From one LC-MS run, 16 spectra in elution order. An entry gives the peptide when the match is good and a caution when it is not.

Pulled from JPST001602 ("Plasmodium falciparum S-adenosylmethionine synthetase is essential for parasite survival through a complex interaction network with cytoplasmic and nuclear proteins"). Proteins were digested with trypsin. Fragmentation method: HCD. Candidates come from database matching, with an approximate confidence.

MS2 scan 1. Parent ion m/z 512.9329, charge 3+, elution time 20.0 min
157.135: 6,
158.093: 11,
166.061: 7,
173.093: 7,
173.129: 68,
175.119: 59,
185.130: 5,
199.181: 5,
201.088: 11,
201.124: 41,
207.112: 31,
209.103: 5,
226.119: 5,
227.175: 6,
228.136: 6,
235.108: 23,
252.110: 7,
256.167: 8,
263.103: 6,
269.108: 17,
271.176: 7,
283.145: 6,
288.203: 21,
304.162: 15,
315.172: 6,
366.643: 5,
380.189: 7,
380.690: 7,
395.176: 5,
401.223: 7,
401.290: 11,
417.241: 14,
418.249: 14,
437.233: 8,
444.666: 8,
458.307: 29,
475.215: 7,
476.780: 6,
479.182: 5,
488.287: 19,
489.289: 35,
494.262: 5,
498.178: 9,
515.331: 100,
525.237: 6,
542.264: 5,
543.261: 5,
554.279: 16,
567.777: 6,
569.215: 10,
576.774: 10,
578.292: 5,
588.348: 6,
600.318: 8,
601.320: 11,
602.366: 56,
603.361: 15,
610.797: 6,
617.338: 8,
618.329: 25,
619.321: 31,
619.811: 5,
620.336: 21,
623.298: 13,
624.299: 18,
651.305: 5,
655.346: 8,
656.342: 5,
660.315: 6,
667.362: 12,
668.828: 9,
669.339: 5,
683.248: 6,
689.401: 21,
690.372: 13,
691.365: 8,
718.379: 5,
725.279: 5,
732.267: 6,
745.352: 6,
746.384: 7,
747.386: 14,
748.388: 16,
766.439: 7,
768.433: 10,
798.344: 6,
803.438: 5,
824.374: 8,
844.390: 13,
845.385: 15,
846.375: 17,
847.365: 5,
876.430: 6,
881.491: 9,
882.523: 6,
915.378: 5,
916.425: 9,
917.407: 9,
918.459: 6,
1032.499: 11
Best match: YNIINGKDISNER selected as M+1
Estimated confidence: 30%
Runners-up: SLVNQNDVIHQNR [5%]
The fragments do not clearly separate these candidates.
Precursor neutral mass: 1535.777 Da (M+1 peak)
Peak annotations for the first candidate: {"175.12": "y1", "618.33": "b5", "304.16": "y2", "158.09": "y1-NH3", "1032.50": "y9", "601.32": "b5-H2O isotope", "600.32": "b5-H2O", "918.46": "b8", "803.44": "b7"}

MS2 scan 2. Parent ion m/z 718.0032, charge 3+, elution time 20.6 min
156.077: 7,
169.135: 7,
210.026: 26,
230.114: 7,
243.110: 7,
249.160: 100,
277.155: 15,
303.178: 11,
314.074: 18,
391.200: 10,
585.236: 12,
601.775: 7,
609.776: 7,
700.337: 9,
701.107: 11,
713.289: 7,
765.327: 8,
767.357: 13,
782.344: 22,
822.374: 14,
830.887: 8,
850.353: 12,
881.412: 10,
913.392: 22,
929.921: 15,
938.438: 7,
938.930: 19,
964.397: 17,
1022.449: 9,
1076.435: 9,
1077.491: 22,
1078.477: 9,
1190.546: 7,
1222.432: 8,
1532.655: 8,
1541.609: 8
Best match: YINTQNNNIINHQC[Carbamidomethyl]YDK
Estimated confidence: 99%
Runners-up: -
Precursor neutral mass: 2150.988 Da
Peak annotations: {"249.16": "a2", "1077.49": "y8", "964.40": "y7", "277.16": "b2", "929.92": "y15-NH3++", "822.37": "y13-NH3++", "850.35": "y6", "585.24": "y4", "881.41": "y14++", "391.20": "b3", "830.89": "y13++", "938.44": "y15++", "243.11": "QN internal", "1190.55": "y9", "713.29": "y5", "230.11": "TQ internal"}

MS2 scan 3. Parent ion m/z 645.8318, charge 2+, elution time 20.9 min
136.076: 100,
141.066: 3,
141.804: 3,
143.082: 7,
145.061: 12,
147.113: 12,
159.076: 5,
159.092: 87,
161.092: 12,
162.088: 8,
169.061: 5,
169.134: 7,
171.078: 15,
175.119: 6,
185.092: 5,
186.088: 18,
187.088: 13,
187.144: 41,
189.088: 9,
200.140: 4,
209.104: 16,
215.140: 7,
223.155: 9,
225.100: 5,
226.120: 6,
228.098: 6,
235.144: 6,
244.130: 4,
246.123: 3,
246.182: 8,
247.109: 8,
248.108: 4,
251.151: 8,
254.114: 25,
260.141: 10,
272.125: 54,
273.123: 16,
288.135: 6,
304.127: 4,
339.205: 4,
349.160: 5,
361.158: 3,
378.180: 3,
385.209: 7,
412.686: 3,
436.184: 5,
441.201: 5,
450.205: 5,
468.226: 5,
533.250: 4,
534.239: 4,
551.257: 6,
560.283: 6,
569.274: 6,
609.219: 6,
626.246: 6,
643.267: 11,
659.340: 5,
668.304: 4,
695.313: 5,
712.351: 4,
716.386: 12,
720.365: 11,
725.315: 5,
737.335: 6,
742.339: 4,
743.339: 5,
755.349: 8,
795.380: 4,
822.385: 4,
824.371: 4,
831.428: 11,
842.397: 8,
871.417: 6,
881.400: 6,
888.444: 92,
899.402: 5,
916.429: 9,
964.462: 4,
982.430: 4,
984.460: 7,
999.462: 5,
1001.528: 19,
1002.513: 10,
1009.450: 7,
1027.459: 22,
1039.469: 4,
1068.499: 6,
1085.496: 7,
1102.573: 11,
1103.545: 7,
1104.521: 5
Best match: STTIGDENNIVK
Estimated confidence: 99%
Runners-up: -
Precursor neutral mass: 1289.649 Da
Peak annotations: {"888.44": "y8", "272.13": "b3-H2O", "1027.46": "b10-H2O", "1001.53": "y9", "171.08": "b2-H2O", "716.39": "y6", "161.09": "a2", "147.11": "y1", "1102.57": "y10", "831.43": "y7", "189.09": "b2", "246.18": "y2", "385.21": "b4-H2O", "871.42": "y8-NH3"}

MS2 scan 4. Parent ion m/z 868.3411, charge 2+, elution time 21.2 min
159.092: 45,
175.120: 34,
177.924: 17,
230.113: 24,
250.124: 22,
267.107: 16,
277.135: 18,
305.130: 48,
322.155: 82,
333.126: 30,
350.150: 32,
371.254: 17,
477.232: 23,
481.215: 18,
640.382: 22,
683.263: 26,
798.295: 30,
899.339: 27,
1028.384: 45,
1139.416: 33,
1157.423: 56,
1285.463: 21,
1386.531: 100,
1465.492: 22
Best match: WYTQEETDDDYDR
Estimated confidence: 99%
Runners-up: -
Precursor neutral mass: 1734.668 Da
Peak annotations: {"1386.53": "y11", "322.16": "a2", "1157.42": "y9", "1028.38": "y8", "159.09": "W immonium", "175.12": "y1", "1139.42": "y9-H2O", "350.15": "b2", "798.30": "y6", "899.34": "y7", "683.26": "y5", "230.11": "TQ internal"}

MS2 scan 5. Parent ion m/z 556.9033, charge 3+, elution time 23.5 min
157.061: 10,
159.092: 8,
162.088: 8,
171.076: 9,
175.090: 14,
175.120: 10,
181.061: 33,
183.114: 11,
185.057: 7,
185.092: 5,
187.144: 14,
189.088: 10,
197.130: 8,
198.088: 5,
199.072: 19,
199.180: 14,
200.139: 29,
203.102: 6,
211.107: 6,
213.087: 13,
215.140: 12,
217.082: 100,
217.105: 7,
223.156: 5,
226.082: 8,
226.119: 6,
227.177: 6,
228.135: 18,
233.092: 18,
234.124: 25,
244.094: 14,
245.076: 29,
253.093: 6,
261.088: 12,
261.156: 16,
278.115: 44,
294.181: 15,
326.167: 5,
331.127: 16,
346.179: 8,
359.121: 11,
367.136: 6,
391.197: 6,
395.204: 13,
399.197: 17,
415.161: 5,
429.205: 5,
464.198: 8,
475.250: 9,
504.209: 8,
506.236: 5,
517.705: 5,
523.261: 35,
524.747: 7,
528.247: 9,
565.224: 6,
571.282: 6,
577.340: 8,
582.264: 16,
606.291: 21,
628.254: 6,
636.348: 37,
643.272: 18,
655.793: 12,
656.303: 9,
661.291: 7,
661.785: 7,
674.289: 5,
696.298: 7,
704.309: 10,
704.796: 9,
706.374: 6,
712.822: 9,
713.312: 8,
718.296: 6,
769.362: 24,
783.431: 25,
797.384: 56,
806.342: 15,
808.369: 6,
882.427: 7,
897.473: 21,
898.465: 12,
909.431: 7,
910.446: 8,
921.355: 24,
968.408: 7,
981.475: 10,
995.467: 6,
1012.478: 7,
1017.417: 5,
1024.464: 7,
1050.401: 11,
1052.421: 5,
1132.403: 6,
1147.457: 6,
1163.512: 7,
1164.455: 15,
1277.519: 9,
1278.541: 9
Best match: DENFDNHPENYFK
Estimated confidence: 99%
Runners-up: -
Precursor neutral mass: 1667.688 Da
Peak annotations: {"217.08": "a2", "797.38": "y6", "245.08": "b2", "399.20": "y6++", "582.26": "y9++", "331.13": "a3", "294.18": "y2", "655.79": "y10++", "359.12": "b3", "704.31": "y11-NH3++", "712.82": "y11++", "504.21": "PENY internal", "1163.51": "y9", "524.75": "y8++", "571.28": "y4", "367.14": "DNH internal"}

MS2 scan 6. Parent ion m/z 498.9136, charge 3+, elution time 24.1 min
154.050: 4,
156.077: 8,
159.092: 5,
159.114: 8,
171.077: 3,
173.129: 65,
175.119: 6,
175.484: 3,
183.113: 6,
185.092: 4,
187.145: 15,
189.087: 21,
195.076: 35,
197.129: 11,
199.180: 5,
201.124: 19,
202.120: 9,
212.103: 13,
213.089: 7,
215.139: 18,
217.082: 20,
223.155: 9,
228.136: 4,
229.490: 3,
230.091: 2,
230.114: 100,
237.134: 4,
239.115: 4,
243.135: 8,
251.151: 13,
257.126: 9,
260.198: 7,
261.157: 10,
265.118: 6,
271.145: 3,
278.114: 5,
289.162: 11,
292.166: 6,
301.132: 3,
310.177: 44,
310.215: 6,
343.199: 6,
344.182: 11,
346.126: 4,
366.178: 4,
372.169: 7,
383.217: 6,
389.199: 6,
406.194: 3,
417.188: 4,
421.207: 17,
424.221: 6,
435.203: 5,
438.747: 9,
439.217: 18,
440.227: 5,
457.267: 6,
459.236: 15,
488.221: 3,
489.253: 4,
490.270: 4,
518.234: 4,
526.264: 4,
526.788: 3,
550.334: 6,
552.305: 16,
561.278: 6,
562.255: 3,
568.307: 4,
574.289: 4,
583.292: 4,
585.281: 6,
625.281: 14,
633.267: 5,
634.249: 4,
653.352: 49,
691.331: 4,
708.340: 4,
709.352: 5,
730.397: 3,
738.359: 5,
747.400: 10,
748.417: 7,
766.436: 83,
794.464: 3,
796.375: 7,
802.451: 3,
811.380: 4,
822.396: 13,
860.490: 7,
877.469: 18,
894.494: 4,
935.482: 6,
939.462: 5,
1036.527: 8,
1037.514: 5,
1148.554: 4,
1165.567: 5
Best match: ISEETLNFHYNK
Estimated confidence: 99%
Runners-up: -
Precursor neutral mass: 1493.719 Da
Peak annotations: {"173.13": "a2", "201.12": "b2", "822.40": "y6", "261.16": "y2", "1036.53": "y8", "561.28": "y4", "424.22": "y3", "183.11": "b2-H2O", "935.48": "y7", "1165.57": "y9", "1148.55": "y9-NH3", "574.29": "y9-H2O++", "691.33": "y11++", "583.29": "y9++", "708.34": "y5"}

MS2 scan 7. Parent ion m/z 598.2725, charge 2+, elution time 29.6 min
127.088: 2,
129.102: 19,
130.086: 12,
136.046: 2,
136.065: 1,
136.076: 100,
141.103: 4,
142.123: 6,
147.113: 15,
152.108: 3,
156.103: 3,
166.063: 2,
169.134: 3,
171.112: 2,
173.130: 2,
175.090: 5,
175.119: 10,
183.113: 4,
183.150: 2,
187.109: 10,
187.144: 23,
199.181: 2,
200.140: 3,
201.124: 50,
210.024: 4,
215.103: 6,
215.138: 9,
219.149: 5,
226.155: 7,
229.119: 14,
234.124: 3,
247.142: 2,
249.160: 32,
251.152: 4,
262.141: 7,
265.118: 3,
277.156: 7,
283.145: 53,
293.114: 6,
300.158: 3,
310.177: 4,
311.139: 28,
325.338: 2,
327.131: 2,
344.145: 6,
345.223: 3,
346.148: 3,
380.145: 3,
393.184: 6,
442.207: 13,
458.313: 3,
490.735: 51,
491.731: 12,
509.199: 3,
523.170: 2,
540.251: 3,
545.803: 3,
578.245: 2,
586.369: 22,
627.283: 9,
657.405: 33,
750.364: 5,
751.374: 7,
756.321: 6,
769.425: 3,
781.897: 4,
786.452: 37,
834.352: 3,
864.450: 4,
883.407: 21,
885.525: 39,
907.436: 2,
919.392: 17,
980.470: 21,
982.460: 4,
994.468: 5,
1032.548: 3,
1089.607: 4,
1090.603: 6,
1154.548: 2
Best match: YLYESFMDK
Estimated confidence: 95%
Runners-up: -
Precursor neutral mass: 1194.530 Da
Peak annotations: {"136.08": "Y immonium", "249.16": "a2", "129.10": "y1-H2O", "919.39": "y7", "147.11": "y1", "130.09": "y1-NH3", "627.28": "y5", "262.14": "y2", "277.16": "b2", "393.18": "y3", "756.32": "y6", "540.25": "y4", "380.15": "YES internal"}

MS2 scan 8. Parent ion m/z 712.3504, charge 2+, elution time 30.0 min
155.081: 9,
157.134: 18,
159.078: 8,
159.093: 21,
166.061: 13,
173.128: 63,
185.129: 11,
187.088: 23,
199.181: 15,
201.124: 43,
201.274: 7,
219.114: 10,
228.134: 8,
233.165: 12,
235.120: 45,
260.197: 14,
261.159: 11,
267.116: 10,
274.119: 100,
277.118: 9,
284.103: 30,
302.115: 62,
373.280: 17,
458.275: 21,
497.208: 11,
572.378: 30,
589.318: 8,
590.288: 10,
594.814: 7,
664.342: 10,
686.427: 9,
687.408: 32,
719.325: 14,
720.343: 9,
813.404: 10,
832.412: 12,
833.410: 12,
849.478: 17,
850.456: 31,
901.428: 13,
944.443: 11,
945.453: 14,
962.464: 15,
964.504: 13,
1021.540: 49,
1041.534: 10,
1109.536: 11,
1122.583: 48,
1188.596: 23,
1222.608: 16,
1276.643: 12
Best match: DWTGNYN[Deamidated]AQLLK
Estimated confidence: 65%
Runners-up: DWTGN[Deamidated]YNAQLLK [30%]
Same sequence; the site is what is uncertain.
Precursor neutral mass: 1422.686 Da
Peak annotations for the first candidate: {"274.12": "a2", "302.12": "b2", "1021.54": "y9", "1122.58": "y10", "687.41": "y6", "850.46": "y7", "572.38": "y5", "284.10": "b2-H2O", "159.09": "W immonium", "373.28": "y3", "260.20": "y2", "964.50": "y8", "159.08": "TG internal"}

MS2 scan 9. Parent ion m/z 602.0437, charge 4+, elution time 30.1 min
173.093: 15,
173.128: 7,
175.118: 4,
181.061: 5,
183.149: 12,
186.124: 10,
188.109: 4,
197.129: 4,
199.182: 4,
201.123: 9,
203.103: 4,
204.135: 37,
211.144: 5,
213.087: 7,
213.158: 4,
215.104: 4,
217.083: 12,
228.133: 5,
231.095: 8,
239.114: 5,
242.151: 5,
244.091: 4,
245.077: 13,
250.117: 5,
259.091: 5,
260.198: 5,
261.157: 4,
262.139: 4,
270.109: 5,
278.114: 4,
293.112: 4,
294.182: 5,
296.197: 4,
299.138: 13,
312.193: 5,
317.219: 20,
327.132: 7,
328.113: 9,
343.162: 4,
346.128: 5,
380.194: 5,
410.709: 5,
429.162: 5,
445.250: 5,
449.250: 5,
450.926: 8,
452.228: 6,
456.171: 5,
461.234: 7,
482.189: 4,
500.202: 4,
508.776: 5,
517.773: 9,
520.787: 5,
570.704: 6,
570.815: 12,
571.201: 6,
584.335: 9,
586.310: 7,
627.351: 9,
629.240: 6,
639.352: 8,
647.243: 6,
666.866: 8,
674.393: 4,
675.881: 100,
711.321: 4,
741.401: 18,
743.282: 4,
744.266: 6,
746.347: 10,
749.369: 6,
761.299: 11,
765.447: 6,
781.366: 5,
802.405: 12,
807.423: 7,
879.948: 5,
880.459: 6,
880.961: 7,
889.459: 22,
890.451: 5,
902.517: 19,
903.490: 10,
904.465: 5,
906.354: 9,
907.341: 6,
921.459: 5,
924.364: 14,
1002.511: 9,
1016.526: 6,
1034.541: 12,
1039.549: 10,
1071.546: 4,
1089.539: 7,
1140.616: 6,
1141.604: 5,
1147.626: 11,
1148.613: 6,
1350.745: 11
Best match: ATDETENYMPLTHHYATLLGK
Estimated confidence: 99%
Runners-up: -
Precursor neutral mass: 2404.146 Da
Peak annotations: {"675.88": "y12++", "204.14": "y2", "317.22": "y3", "902.52": "y8", "741.40": "y13++", "173.09": "b2", "924.36": "b8", "245.08": "DE internal", "570.82": "y10++", "217.08": "TD internal", "183.15": "PL-CO internal", "1350.75": "y12", "761.30": "b7", "1039.55": "y9", "186.12": "y2-H2O", "906.35": "b8-H2O", "627.35": "y11++", "328.11": "TDE-H2O internal", "450.93": "y12+++", "666.87": "y12-H2O++", "586.31": "PLTHH internal", "749.37": "PLTHHY internal", "1140.62": "y10", "647.24": "b6", "765.45": "y7", "744.27": "b7-NH3", "629.24": "b6-H2O", "907.34": "b8-NH3", "270.11": "b3-H2O", "346.13": "TDE internal", "312.19": "PLT internal", "449.25": "PLTH internal", "294.18": "PLT-H2O internal", "239.11": "TH internal", "879.95": "y15++", "211.14": "PL internal", "250.12": "NY-CO internal", "500.20": "b5-H2O", "743.28": "b7-H2O", "244.09": "EN internal", "278.11": "NY internal"}

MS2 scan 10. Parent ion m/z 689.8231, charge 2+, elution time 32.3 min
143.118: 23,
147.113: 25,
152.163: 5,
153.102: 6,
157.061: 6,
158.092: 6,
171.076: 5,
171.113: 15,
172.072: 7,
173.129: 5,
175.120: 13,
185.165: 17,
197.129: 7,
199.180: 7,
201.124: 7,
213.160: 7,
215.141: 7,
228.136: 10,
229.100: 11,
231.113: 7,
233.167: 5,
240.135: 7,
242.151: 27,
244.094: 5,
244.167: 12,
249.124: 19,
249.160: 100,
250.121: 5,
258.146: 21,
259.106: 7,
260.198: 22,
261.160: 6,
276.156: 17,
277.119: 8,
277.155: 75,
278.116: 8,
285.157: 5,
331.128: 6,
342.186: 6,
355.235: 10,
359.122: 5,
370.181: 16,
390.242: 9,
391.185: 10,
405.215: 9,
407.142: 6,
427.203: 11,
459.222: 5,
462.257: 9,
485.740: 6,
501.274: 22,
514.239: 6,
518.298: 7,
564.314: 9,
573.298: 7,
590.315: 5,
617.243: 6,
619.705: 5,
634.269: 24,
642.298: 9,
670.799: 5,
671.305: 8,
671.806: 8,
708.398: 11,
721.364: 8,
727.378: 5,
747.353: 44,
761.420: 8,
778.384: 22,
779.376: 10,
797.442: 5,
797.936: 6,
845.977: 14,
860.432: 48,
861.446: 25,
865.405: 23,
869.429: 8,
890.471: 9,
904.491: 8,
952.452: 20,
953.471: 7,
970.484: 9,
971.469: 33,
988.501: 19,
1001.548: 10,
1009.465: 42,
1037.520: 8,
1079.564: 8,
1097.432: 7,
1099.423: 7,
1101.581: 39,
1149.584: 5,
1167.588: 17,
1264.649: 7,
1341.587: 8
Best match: C[Pyro-carbamidomethyl]IIGSSGMQSDIK
Estimated confidence: 70%
Runners-up: -
Precursor neutral mass: 1377.632 Da
Peak annotations: {"1009.47": "y10", "147.11": "y1", "865.41": "y8", "260.20": "y2", "778.38": "y7", "952.45": "y9", "370.18": "b3", "229.10": "a2", "427.20": "b4", "462.26": "y4", "721.36": "y6", "573.30": "y5-NH3", "342.19": "a3", "514.24": "b5", "590.32": "y5"}

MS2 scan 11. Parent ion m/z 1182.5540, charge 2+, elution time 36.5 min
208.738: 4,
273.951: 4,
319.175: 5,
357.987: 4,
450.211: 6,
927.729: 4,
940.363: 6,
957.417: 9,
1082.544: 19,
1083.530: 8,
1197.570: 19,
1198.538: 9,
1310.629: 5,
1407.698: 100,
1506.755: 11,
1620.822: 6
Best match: GWEQNENVPLN[Deamidated]NIEYIMSGR
Estimated confidence: 80%
Runners-up: GWEQNENVPLNN[Deamidated]IEYIMSGR [5%]
Same sequence; the site is what is uncertain.
Precursor neutral mass: 2363.093 Da
Peak annotations for the first candidate: {"1407.70": "y12", "1197.57": "y10", "1082.54": "y9", "1506.76": "y13", "957.42": "b8", "450.21": "y4", "940.36": "b8-NH3", "1620.82": "y14", "1310.63": "y11", "319.18": "y3"}

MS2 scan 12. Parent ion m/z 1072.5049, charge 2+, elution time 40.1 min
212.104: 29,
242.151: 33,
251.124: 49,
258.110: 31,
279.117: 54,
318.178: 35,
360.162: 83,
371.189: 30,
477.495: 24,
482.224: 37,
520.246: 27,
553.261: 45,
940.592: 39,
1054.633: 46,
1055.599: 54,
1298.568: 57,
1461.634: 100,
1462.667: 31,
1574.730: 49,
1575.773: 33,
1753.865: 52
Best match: QELQAIYNELMNYTN[Deamidated]GNK
Estimated confidence: 55%
Runners-up: QELQAIYN[Deamidated]ELMNYTNGNK [15%]; QELQAIYNELMN[Deamidated]YTNGNK [15%]
Same sequence; the site is what is uncertain.
Precursor neutral mass: 2142.995 Da
Peak annotations for the first candidate: {"1461.63": "y12", "1298.57": "y11", "1574.73": "y13", "553.26": "b5-NH3", "482.22": "b4-NH3", "318.18": "y3", "242.15": "LQ internal", "258.11": "b2", "371.19": "b3"}

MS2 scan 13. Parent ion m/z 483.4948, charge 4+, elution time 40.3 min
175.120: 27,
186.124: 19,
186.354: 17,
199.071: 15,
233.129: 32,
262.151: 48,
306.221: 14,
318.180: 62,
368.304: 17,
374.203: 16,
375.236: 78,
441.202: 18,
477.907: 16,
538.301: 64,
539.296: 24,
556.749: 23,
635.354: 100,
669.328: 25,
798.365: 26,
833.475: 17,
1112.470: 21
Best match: AALELFEQEGLAPYLSR, carrying an aluminium ion in place of three protons (+23.958 Da) at an undetermined site
Estimated confidence: 90%
Runners-up: -
Precursor neutral mass: 1929.950 Da
Peak annotations: {"635.35": "y5", "375.24": "y3", "538.30": "y4", "318.18": "y5++", "262.15": "y2", "175.12": "y1", "798.37": "b7", "669.33": "b6"}

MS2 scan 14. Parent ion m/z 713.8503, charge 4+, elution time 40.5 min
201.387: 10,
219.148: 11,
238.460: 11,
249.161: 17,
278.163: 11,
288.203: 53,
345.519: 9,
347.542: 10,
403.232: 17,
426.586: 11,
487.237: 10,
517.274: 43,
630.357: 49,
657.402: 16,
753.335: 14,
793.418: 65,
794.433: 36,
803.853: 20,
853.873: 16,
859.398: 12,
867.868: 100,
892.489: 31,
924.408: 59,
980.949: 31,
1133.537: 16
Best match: NN[Deamidated]NTVSHVIEDHDEEILVYLNDIR
Estimated confidence: 35%
Runners-up: NNN[Deamidated]TVSHVIEDHDEEILVYLNDIR [25%]; N[Deamidated]NNTVSHVIEDHDEEILVYLNDIR [25%]
Same sequence; the site is what is uncertain.
Precursor neutral mass: 2851.372 Da
Peak annotations for the first candidate: {"867.87": "b15++", "793.42": "y6", "924.41": "b16++", "288.20": "y2", "630.36": "y5", "517.27": "y4", "980.95": "b17++", "892.49": "y7", "403.23": "y3"}

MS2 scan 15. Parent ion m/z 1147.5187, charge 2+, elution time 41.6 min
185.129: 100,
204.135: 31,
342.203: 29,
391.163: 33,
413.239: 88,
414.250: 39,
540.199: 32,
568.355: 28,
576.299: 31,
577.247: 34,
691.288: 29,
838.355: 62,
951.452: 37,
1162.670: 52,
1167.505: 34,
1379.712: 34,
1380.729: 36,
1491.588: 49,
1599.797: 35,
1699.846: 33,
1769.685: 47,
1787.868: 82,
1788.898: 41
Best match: ALIDIYDC[Carbamidomethyl]YSELFNEDEGK
Estimated confidence: 90%
Runners-up: -
Precursor neutral mass: 2293.023 Da
Peak annotations: {"185.13": "b2", "413.24": "b4", "838.36": "y7", "951.45": "y8", "577.25": "y5", "1167.51": "y10", "391.16": "FNE internal", "204.14": "y2", "342.20": "LID internal", "691.29": "y6"}

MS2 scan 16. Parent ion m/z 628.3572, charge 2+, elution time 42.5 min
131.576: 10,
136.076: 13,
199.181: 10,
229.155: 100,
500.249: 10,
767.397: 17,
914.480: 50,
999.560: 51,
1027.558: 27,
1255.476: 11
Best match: LRDDGPLFIPL
Estimated confidence: 90%
Runners-up: -
Precursor neutral mass: 1254.700 Da
Peak annotations: {"229.16": "y2", "999.56": "a9", "914.48": "b8", "1027.56": "b9", "767.40": "b7", "500.25": "b4"}